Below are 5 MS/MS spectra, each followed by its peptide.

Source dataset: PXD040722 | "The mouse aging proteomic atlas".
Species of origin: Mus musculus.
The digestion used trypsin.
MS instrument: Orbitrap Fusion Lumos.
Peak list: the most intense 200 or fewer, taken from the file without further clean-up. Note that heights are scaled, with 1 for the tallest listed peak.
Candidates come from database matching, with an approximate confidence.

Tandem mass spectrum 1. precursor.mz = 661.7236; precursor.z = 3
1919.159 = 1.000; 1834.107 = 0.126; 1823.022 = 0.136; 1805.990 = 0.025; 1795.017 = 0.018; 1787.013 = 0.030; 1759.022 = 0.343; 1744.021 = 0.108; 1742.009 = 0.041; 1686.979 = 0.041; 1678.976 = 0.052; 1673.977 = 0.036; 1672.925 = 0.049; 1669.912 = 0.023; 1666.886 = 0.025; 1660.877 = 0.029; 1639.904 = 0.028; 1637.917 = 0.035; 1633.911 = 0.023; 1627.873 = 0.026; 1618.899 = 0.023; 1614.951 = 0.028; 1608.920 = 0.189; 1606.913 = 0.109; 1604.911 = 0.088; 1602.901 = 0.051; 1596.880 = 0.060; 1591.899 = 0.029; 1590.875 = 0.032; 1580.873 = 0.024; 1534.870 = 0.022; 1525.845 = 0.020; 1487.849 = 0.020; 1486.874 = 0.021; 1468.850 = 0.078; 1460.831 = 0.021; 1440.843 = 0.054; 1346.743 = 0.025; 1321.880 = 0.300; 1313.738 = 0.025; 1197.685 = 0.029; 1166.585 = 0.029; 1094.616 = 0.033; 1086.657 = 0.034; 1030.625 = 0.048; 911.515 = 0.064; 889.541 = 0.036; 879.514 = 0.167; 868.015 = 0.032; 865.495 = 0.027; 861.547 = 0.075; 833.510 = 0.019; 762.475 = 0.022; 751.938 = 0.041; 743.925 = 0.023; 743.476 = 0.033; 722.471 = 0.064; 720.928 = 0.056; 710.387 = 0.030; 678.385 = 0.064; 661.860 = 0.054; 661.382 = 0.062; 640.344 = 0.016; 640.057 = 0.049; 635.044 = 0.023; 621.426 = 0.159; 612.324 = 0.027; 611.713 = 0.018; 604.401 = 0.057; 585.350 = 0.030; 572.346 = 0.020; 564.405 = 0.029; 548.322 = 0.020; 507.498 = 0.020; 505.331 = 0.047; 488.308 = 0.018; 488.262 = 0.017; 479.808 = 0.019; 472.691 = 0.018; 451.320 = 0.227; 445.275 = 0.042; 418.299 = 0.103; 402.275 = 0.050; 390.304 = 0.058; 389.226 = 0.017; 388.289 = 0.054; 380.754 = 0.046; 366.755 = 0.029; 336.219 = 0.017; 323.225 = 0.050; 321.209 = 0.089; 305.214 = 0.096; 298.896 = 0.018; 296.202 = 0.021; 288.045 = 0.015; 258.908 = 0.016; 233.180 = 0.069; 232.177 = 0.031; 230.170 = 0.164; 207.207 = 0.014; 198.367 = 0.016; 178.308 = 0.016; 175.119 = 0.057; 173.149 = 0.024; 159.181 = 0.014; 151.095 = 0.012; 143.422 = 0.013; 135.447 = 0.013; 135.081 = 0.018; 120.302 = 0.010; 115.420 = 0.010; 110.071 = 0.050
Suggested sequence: (tmtpro)-ISVREPM(ox)QTGIK(tmtpro)
ID confidence: 99%
Not ruled out: none
Matched intensity: 20%
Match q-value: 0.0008
Order not fixed by the main ion series: P6-Q8
Labelled peaks: 451.32 (y1), 621.43 (y3), 418.30 (b1), 305.21 (cleaved tag), 1468.85 (b11-CH4SO), 861.55 (a5), 722.47 (y4), 390.30 (a1), 604.40 (b3), 1030.63 (y7-CH4SO), 505.33 (b2), 380.75 (b4²⁺), 445.28 (b5²⁺), 889.54 (b5), 743.48 (b4-NH3), 1094.62 (y7), 710.39 (b10²⁺), 564.41 (y2), 1197.69 (b8-CH4SO), 1460.83 (y10-H2O), 833.51 (y5-NH3)

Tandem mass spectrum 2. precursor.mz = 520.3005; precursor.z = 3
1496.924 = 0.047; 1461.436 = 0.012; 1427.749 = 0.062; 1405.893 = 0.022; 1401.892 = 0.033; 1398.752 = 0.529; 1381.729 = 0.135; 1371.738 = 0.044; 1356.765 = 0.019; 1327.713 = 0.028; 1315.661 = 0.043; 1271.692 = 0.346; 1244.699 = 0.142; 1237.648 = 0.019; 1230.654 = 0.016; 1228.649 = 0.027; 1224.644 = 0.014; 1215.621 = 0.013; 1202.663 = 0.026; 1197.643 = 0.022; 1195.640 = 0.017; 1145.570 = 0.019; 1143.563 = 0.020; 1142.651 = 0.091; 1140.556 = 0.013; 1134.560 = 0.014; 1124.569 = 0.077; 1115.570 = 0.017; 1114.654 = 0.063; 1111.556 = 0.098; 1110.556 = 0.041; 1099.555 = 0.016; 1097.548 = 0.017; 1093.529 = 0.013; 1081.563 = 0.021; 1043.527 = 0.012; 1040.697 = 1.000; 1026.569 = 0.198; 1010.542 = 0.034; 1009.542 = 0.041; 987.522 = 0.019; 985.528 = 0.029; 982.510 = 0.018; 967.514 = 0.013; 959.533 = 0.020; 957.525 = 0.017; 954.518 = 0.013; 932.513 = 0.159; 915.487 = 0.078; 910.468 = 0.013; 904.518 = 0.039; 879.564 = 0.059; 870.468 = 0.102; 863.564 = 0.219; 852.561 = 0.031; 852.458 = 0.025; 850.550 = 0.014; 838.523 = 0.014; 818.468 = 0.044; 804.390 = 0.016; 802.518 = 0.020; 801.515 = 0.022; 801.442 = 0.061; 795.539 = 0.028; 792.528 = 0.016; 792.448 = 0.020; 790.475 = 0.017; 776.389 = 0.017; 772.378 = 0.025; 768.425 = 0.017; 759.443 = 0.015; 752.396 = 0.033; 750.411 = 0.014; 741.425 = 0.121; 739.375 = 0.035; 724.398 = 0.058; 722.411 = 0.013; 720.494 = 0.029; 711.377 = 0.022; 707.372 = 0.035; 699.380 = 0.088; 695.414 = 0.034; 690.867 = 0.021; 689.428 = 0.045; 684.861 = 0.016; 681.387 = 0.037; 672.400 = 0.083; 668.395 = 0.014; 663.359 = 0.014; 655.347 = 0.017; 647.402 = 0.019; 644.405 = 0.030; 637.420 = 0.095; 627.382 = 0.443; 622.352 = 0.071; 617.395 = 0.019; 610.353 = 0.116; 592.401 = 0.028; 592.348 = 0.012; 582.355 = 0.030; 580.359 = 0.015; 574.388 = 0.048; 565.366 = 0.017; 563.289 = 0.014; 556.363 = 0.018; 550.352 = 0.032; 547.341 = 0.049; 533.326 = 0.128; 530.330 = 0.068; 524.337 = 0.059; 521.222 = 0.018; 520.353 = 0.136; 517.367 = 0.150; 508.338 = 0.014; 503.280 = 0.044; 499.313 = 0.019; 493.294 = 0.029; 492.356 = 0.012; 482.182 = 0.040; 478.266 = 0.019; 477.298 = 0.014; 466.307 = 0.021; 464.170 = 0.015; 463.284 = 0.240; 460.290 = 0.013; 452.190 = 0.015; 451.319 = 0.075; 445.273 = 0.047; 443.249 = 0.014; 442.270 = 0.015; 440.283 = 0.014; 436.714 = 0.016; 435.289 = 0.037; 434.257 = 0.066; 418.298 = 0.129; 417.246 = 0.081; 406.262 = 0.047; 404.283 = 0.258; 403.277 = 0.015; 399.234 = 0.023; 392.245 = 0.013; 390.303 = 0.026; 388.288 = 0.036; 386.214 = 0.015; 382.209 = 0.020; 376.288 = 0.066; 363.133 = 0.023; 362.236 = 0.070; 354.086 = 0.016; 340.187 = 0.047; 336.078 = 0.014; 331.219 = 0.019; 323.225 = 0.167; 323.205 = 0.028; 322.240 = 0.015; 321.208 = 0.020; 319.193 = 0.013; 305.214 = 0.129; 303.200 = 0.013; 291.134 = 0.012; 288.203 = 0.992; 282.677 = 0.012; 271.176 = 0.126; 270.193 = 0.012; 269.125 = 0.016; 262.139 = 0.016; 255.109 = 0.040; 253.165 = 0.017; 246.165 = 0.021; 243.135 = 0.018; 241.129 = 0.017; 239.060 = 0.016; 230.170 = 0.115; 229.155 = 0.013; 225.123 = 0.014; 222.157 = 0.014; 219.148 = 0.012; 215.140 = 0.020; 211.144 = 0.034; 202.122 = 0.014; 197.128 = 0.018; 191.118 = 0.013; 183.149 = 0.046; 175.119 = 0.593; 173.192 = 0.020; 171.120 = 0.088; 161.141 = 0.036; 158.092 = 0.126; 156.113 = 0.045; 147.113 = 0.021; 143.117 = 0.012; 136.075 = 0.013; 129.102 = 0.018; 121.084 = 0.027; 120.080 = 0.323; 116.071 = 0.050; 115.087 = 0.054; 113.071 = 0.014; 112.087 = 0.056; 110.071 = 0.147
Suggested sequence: (tmtpro)-LDRENPLELR
ID confidence: 99%
Not ruled out: none
Matched intensity: 40%
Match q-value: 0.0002
Order not fixed by the main ion series: none
Labelled peaks: 288.20 (y2), 175.12 (y1), 627.38 (y5), 1271.69 (b8), 1026.57 (y8), 932.51 (b5), 418.30 (b1), 305.21 (cleaved tag), 533.33 (b2), 271.18 (y2-NH3), 158.09 (y1-NH3), 741.43 (y6), 610.35 (y5-NH3), 870.47 (y7), 1142.65 (b7), 672.40 (b3-NH3), 417.25 (y3), 915.49 (b5-NH3), 1124.57 (y9-NH3), 530.33 (y4), 1114.65 (a7), 801.44 (b4-NH3), 724.40 (y6-NH3), 112.09 (immonium R-NH3), 340.19 (internal PLE), 183.15 (internal PL-CO), 689.43 (b3), 818.47 (b4), 1009.54 (y8-NH3), 904.52 (a5), 211.14 (internal PL), 1010.54 (y8-NH3+i), 390.30 (a1), 852.46 (y7-H2O), 399.23 (y3-H2O), 215.14 (internal LE-CO), 243.14 (internal LE), 790.48 (a4), 225.12 (internal LE-H2O), 270.19 (y2-H2O)

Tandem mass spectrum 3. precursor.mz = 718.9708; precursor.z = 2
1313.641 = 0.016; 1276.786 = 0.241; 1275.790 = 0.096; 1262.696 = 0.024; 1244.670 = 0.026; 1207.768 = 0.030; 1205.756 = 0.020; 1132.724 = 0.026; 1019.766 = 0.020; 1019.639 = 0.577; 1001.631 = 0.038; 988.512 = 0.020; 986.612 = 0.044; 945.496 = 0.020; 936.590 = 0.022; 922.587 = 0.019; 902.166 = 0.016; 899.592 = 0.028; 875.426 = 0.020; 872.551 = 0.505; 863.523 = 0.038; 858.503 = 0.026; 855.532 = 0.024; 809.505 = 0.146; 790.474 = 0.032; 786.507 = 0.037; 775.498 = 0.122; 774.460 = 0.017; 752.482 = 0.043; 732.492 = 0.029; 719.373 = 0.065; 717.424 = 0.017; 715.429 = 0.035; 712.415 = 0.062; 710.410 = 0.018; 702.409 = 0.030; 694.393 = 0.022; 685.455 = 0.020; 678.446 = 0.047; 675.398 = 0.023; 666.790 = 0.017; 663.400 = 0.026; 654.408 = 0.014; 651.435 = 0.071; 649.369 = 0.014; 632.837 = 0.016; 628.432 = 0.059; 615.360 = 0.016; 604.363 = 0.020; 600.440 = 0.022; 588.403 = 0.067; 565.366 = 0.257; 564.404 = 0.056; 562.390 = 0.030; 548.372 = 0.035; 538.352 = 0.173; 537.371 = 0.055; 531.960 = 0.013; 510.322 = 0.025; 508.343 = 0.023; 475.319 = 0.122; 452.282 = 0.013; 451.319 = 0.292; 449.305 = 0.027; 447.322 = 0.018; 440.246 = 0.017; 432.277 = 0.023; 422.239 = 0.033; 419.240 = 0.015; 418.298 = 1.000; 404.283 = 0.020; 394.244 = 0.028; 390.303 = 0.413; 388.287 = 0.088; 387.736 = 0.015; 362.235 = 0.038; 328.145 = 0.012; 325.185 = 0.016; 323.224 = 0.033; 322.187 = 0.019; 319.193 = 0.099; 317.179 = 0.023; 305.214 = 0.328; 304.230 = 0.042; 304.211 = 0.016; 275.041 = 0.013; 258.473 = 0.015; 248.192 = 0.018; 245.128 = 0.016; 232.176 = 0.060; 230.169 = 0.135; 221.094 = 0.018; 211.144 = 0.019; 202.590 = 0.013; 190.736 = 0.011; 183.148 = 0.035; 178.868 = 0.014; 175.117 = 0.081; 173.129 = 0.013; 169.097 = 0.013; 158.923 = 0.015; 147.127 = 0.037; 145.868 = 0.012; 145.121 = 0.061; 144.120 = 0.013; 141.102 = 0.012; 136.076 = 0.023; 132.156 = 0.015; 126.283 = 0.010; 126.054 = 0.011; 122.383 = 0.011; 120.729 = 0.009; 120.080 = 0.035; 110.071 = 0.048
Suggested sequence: (tmtpro)-LPLGTLSK(tmtpro)
ID confidence: 99%
Not ruled out: none
Matched intensity: 47%
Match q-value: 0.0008
Order not fixed by the main ion series: none
Labelled peaks: 418.30 (b1), 1019.64 (y7), 390.30 (a1), 305.21 (cleaved tag), 451.32 (y1), 538.35 (y2), 809.51 (y5), 651.44 (y3), 628.43 (b3), 986.61 (b7), 752.48 (y4), 1001.63 (y7-H2O), 786.51 (b5), 183.15 (internal PL-CO), 899.59 (b6), 510.32 (y7²⁺), 600.44 (a3), 685.46 (b4), 922.59 (y6), 211.14 (internal PL)

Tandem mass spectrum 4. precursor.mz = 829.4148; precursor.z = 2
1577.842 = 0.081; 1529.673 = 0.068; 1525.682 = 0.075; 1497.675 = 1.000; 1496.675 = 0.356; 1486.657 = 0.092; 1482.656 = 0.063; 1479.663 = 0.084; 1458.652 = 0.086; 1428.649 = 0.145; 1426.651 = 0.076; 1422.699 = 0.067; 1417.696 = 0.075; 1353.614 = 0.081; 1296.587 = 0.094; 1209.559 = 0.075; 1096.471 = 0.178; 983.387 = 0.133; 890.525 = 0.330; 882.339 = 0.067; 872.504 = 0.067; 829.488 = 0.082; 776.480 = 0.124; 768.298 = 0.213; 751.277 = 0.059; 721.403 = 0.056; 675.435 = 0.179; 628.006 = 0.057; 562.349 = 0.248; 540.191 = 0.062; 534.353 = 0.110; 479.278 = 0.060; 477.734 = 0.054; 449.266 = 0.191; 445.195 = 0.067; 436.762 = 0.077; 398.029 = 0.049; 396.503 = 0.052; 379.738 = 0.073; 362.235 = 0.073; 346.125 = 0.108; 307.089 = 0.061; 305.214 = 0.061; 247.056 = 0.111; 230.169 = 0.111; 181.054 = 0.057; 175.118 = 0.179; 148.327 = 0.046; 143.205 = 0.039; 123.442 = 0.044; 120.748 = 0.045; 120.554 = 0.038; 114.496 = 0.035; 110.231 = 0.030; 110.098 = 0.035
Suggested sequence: [+304.2071]-GSIITNPC[+45.9877]VVC[+45.9877]R
ID confidence: 90%
Not ruled out: none
Labelled peaks: 890.53 (b6), 562.35 (b3), 768.30 (y6), 449.27 (b2), 175.12 (y1), 675.44 (b4), 1096.47 (y9), 983.39 (y8), 776.48 (b5), 534.35 (a3), 346.13 (internal PC[+45.9877]V), 1296.59 (y11), 1209.56 (y10), 362.24 (b1), 882.34 (y7), 445.20 (internal PC[+45.9877]VV), 305.21 (cleaved tag), 307.09 (y2-NH3), 751.28 (y6-NH3)

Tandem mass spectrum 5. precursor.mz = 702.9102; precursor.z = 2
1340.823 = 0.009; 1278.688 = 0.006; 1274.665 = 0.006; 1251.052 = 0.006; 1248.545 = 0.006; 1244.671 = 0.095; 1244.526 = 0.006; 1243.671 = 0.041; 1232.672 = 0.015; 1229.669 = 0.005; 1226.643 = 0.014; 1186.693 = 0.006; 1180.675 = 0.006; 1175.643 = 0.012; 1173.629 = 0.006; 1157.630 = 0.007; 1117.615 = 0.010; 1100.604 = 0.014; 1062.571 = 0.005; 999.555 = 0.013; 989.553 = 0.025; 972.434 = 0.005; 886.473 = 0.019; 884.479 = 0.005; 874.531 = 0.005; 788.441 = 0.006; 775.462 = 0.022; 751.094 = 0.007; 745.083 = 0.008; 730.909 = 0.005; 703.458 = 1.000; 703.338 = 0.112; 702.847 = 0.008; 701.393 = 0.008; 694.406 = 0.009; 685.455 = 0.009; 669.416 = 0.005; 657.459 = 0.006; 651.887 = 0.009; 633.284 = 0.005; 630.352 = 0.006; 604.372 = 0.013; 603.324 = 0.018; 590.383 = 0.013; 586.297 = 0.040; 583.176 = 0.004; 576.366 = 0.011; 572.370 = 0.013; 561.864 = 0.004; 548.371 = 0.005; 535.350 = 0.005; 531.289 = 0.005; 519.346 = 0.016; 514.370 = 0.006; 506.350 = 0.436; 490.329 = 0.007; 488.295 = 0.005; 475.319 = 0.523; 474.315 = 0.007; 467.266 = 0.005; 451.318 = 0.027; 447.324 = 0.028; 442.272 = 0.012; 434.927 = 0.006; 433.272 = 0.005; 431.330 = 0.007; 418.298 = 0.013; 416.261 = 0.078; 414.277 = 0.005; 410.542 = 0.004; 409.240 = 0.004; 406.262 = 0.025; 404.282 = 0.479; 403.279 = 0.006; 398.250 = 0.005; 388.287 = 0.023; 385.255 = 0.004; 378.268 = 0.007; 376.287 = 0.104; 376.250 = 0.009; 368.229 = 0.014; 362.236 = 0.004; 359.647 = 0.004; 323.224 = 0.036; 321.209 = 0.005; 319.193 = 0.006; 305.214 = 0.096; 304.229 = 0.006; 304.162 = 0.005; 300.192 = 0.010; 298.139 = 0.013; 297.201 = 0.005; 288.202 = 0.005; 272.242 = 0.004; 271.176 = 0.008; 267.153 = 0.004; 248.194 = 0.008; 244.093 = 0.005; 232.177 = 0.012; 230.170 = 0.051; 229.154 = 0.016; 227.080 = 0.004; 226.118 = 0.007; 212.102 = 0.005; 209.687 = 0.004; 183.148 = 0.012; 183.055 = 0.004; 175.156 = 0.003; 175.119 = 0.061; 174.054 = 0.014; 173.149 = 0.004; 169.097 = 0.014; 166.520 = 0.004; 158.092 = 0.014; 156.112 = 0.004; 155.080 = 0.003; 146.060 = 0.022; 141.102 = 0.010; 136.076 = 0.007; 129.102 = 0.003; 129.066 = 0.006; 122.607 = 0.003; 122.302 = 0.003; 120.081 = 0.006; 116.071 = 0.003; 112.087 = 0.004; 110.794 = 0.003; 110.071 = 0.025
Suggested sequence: (tmtpro)-TIGQAVDQIR
ID confidence: 90%
Not ruled out: none
Matched intensity: 11%
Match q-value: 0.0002
Order not fixed by the main ion series: Q4-A5
Labelled peaks: 305.21 (cleaved tag), 416.26 (y3), 175.12 (y1), 406.26 (b1), 989.55 (b7), 775.46 (b5), 886.47 (y8), 519.35 (b2), 158.09 (y1-NH3), 999.56 (y9), 576.37 (b3), 1117.62 (b8), 271.18 (y2-NH3), 378.27 (a1), 630.35 (y5), 548.37 (a3), 398.25 (y3-H2O), 874.53 (b6), 288.20 (y2), 531.29 (y4), 112.09 (immonium R-NH3)